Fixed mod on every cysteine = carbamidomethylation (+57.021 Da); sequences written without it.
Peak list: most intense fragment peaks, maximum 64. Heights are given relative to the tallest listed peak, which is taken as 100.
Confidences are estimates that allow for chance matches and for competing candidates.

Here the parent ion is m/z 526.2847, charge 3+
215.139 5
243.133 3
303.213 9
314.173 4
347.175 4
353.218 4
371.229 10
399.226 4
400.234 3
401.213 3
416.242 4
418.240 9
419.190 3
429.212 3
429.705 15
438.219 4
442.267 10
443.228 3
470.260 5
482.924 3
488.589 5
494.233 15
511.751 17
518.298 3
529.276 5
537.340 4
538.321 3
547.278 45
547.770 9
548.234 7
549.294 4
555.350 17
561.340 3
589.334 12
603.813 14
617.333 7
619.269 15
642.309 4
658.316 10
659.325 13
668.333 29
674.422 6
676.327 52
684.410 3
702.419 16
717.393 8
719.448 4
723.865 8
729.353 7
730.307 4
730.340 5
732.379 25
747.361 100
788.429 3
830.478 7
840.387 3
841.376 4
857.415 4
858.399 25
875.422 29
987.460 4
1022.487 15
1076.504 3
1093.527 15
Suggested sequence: unknown

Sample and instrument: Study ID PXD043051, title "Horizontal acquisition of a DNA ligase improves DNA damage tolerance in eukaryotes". The sample originates from Adineta vaga. Conditions of this sample: material: whole animal soluble protein extract. The sample was digested using trypsin. Mass spectrometer used: timsTOF Pro.